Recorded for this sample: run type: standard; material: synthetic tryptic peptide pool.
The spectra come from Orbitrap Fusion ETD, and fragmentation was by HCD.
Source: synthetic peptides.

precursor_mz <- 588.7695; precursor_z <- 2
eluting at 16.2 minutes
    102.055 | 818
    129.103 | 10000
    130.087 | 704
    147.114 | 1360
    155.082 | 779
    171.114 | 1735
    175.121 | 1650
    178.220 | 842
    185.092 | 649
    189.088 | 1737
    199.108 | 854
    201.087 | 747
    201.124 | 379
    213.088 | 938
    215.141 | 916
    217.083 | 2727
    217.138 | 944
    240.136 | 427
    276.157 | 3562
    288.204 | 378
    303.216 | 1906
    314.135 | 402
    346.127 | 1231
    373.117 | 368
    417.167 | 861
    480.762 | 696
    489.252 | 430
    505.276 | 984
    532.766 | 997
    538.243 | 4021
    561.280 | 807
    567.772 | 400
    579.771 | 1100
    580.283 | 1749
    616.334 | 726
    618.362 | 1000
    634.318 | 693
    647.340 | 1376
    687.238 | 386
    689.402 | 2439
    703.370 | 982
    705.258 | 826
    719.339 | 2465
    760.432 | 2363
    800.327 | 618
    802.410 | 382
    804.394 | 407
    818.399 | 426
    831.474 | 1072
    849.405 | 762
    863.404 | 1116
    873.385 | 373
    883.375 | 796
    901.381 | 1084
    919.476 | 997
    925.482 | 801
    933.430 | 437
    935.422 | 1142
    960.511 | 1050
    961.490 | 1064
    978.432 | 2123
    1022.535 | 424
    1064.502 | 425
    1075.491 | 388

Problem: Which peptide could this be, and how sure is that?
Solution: TPDC[Carbamidomethyl]SSGPVKE
Estimated confidence: very high

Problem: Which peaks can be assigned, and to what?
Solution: {"538.243": "y10++", "276.157": "y2", "978.432": "y9", "171.114": "a2", "863.404": "y8", "579.771": "parent-H2O++", "901.381": "b9", "703.370": "y7", "199.108": "b2", "705.258": "b7", "102.055": "Imm-E", "883.375": "b9-H2O", "616.334": "y6", "314.135": "b3", "1075.491": "y10", "687.238": "b7-H2O", "873.385": "a9", "373.117": "internal-PDC[Carbamidomethyl]"}

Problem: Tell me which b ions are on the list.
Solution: b2, b3, b7 and b9.

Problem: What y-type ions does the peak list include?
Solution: y2, y6, y7, y8, y9 and y10.